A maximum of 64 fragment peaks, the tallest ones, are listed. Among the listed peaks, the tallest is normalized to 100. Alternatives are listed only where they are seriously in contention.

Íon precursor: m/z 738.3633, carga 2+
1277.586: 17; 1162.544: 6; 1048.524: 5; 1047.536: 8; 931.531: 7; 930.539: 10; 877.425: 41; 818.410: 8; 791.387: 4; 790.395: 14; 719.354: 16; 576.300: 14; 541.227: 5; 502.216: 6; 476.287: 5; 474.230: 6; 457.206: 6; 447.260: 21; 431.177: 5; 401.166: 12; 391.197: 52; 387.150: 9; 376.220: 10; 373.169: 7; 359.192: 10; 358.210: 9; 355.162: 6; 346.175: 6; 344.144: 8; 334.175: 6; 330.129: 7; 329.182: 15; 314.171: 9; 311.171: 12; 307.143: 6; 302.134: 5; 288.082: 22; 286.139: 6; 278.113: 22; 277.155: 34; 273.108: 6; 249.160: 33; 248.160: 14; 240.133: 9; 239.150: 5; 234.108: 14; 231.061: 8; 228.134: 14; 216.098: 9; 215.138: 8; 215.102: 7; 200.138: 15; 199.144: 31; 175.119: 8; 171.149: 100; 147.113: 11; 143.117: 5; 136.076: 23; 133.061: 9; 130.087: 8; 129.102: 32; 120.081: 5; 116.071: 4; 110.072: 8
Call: VVDDGLSAE[Methyl]EAQTK
ID confidence: fairly confident
Elemental formula: C61H102N16O26 | Theoretical neutral mass: 1474.7151 Da | Explained intensity: 53% | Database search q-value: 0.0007 | Stretches of unproven order: G5-L6
Peaks accounted for: y1 +K at 147.113, y2 +T at 248.160, y3 +Q at 376.220, y4 +A at 447.260, y5 +E at 576.300, y6 +E[Methyl] at 719.354, y7 +A at 790.395, y8 +S at 877.425, y10 +GL at 1047.536, y12 +DD at 1277.586, b2 +VV at 199.144, b3 +D at 314.171, y1-H2O at 129.102, y1-NH3 at 130.087, y3-H2O at 358.210, y3-NH3 at 359.192, a2 at 171.149, DGL internal at 286.139, DDG internal at 288.082, SAE[Methyl] internal at 302.134, GLSA internal at 329.182, VDD internal at 330.129, AE[Methyl]E internal at 344.144, DGLS internal at 373.169, VDDG internal at 387.150, DDGL internal at 401.166, SAE[Methyl]E internal at 431.177

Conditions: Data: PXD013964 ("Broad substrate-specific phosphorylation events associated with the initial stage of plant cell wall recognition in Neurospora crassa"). The sample originates from Neurospora crassa. Experimental condition: strain: FGSC 2489; genotype: wild type; medium: Vogel's salts, pre-grown on 2% sucrose; treatment: glucomannodextrins; dose: 2 mM; time: 2 minute. Cleavage enzyme: trypsin. These spectra were measured on Q Exactive.